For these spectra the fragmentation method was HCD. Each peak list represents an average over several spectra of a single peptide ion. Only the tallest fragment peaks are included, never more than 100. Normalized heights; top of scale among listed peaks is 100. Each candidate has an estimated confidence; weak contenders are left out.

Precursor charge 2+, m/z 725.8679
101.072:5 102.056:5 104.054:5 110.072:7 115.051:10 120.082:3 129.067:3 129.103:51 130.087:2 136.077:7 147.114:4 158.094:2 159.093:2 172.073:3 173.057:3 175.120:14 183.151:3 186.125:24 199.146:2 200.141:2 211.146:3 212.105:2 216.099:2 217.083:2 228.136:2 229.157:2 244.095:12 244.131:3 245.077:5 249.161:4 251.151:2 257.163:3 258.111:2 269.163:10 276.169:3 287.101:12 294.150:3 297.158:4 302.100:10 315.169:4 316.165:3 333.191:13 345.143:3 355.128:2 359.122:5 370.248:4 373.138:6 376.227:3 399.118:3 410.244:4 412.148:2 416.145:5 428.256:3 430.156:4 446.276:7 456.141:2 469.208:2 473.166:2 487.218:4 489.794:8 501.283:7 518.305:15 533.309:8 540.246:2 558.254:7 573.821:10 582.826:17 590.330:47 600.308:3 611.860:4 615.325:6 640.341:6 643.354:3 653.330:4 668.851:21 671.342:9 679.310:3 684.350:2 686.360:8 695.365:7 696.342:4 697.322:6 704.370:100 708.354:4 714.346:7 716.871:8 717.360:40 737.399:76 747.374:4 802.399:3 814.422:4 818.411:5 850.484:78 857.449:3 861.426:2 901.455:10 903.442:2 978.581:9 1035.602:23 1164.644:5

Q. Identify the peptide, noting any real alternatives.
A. (carb)-AGDEGKLFGSIGTR (confidence 0.99)

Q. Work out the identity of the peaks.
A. 175.120 y1, 276.169 y2, 333.191 y3, 446.276 y4, 533.309 y5, 590.330 y6, 737.399 y7, 850.484 y8, 978.581 y9, 489.794 y9²⁺, 1035.602 y10, 518.305 y10²⁺, 1164.644 y11, 582.826 y11²⁺, 640.341 y12²⁺, 668.851 y13²⁺, 115.051 b1, 172.073 b2, 287.101 b3, 416.145 b4, 473.166 b5, 714.346 b7, 158.094 y1-NH3, 316.165 y3-NH3, 573.821 y11-H2O²⁺, 696.342 b7-H2O, 697.322 b7-NH3, 686.360 a7, 716.871 prec-H2O²⁺, 717.360 prec-NH3²⁺, 173.057 int. GD, 186.125 int. GK, 217.083 int. DE-CO, 245.077 int. DE, 297.158 int. EGK-H2O, 302.100 int. GDE, 315.169 int. EGK, 359.122 int. GDEG, 428.256 int. EGKL, 102.056 E immonium, 120.082 F immonium

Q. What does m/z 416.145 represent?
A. The signal at m/z 416.145 is annotated b4: the first 4 residues (AGDE), charge 1+.

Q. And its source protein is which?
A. Large ribosomal subunit protein bL9 (rplI, P0A7R1), residues 84 to 97.